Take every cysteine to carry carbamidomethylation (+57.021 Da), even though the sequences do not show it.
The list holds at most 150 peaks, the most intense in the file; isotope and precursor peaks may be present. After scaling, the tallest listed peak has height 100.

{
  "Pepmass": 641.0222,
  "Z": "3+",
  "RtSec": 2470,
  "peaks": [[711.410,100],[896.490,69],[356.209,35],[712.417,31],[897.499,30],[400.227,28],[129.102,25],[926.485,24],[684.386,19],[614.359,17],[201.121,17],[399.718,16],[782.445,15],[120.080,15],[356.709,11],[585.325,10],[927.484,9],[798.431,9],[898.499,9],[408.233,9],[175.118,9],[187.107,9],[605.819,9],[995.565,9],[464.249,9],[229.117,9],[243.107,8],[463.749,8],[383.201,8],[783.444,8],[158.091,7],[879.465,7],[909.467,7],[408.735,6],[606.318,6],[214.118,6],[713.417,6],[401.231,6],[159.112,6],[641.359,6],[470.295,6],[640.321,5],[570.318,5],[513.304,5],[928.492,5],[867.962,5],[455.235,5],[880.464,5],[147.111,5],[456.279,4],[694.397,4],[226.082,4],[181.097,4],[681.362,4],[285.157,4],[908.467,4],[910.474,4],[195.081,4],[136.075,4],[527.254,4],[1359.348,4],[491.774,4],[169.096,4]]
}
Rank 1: DLKIDVNQVNAPTLPQR
Confidence: high
Also possible: n/a
Modified residues: none | Chemical formula: C83H141N25O27 | Calculated mass: 1920.0429 Da | Precursor mass error: +1.0 ppm | Matched intensity: 82% | Backbone bonds with an ion: 13 of 16 | Protein: RTP1_C1 domain-containing protein (ekl-6, Q22528) | Location: 675-691 | Measured neutral mass: 1920.045 Da | Residues whose order the peaks leave open: D1-L2, K3-I4, P15-Q16
Assignments: y1-17 (158.09), internal-AP (169.10), y1 (175.12), a2 (201.12), internal-VN (214.12), b2 (229.12), internal-NQ (243.11), y6^2 (356.21), y6^2 M+1 (356.71), y3-17 (383.20), b7^2 (399.72), y3 (400.23), y3 M+1 (401.23), b8-17^2 (455.24), internal-KIDV (456.28), b8^2 (463.75), b8^2 M+1 (464.25), b4 (470.30), y4 (513.30), b5 (585.33), b11^2 (605.82), b11^2 M+1 (606.32), y5 (614.36), b6 (684.39), y6 (711.41), y6 M+1 (712.42), y6 M+2 (713.42), y7 (782.45), y7 M+1 (783.44), b7 (798.43), y8-17 (879.47), y8-17 M+1 (880.46), y8 (896.49), y8 M+1 (897.50), a8 (898.50), b8-18 (908.47), b8-17 (909.47), b8-17 M+1 (910.47), b8 (926.49), b8 M+1 (927.48), b8 M+2 (928.49), y9 (995.57)

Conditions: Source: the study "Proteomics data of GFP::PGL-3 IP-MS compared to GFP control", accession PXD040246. Material from Caenorhabditis elegans was analysed. Sample details: material: embryos; treatment: heat stress (26 °C); extract: GFP-Trap immunoprecipitation. Cleaved with trypsin. The spectra come from Orbitrap Exploris 480, and fragmentation was by HCD.